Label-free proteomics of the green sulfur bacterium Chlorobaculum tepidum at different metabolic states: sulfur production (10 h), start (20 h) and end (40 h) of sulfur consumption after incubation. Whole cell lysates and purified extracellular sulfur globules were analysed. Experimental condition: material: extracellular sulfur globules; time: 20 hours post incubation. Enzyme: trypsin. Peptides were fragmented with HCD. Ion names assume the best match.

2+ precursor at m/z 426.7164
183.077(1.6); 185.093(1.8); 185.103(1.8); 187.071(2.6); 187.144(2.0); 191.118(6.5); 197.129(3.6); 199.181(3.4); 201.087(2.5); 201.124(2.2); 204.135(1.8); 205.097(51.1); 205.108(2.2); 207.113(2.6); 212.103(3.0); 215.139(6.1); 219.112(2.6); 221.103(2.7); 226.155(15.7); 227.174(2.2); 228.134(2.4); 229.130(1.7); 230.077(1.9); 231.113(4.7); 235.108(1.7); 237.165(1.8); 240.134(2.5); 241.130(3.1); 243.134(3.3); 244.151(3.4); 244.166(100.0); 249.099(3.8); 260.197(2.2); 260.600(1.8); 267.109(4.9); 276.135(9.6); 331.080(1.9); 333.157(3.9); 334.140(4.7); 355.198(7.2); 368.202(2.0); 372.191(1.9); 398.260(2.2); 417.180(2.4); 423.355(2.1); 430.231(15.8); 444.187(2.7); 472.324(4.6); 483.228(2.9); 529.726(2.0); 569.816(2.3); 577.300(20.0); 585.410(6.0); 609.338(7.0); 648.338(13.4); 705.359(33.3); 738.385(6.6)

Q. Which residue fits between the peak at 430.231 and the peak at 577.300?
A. The residue mass of phenylalanine (F) is 147.068, which matches the gap of 147.069.

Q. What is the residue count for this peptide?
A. Its length is 8 residues.

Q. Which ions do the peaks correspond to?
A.
  244.166 y2
  430.231 y4
  577.300 y5
  648.338 y6
  705.359 y7
  205.097 b2
  276.135 b3
  226.155 y2-H2O
  355.198 y3-H2O
  187.071 int GE
  191.118 int AF-CO
  219.112 int AF
  333.157 int GAFG
  334.140 int FGE

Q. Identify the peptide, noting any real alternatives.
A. {"FGAFGEPK": "almost certain"}